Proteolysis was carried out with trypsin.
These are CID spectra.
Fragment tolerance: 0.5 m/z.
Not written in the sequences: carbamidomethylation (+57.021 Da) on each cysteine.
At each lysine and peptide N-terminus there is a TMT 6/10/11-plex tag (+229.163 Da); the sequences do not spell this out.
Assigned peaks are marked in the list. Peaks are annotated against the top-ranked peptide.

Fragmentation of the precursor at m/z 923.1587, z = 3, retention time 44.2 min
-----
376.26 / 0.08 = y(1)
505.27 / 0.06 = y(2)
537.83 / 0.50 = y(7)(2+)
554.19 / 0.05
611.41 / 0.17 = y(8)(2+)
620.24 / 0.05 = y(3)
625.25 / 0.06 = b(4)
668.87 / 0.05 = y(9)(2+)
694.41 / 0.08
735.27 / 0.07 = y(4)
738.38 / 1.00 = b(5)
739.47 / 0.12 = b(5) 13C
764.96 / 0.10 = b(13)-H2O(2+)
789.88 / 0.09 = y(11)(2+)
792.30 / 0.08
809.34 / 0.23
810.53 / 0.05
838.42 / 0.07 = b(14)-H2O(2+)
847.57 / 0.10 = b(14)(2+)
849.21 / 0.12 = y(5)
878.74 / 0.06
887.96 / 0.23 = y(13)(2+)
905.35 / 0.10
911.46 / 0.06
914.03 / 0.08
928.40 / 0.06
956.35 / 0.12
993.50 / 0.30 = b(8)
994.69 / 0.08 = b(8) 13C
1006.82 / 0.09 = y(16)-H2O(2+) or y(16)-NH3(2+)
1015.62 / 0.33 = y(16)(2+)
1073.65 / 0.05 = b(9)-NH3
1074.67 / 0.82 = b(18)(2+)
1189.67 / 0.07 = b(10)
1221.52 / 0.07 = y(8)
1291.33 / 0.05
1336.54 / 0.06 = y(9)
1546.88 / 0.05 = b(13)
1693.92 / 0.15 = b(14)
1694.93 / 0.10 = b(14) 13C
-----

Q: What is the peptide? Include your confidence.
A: APLNIPGTPVLEDFPQNDDEK (99%)

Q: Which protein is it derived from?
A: Condensin complex subunit 2 (NCAPH, Q15003), residues 42 to 62.

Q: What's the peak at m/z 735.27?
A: Ion: y(4). m/z: 735.27. Corresponds to the last 4 residues (DDEK), charge 1+.

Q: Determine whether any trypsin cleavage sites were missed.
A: The peptide contains none.